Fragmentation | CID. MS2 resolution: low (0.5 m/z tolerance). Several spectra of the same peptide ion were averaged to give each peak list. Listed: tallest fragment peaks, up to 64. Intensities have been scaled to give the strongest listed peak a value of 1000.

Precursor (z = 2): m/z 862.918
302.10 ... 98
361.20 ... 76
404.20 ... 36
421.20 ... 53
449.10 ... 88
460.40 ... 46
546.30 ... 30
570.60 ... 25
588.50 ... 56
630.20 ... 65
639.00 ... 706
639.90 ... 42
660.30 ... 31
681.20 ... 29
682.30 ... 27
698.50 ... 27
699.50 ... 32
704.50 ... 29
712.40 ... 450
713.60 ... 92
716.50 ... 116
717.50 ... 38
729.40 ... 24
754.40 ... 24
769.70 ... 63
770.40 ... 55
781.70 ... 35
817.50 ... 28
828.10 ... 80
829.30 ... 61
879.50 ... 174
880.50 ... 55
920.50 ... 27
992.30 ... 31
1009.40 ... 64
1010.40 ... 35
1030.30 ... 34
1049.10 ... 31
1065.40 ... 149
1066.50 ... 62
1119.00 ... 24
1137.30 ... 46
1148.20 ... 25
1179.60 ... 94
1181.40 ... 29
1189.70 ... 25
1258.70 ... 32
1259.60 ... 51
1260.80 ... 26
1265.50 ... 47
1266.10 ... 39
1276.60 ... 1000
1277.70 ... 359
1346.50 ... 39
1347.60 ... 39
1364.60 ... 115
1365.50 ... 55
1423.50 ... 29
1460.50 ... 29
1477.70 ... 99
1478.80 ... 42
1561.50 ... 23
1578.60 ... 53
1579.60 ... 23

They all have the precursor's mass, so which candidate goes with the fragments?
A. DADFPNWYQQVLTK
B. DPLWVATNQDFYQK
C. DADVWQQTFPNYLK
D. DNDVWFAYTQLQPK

A, peptide DADFPNWYQQVLTK. A count of matched b and y ions gives 22 for A, 3 for B, 7 for C and 2 for D.

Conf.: firm, 99%
What each peak is:
361.20	y3
460.40	y4
588.50	y5
716.50	y6
879.50	y7
1065.40	y8
1179.60	y9
1276.60	y10
639.00	y10^2
712.40	y11^2
302.10	b3
449.10	b4
546.30	b5
660.30	b6
1009.40	b8
1265.50	b10
1364.60	b11
1477.70	b12
1578.60	b13
698.50	y6-H2O
1258.70	y10-H2O
1259.60	y10-NH3
992.30	b8-NH3
1346.50	b11-H2O
1347.60	b11-NH3
421.20	a4
717.50	y6 iso1
880.50	y7 iso1
1010.40	b8 iso1
1066.50	y8 iso1
1277.70	y10 iso1
1365.50	b11 iso1
1478.80	b12 iso1
1579.60	b13 iso1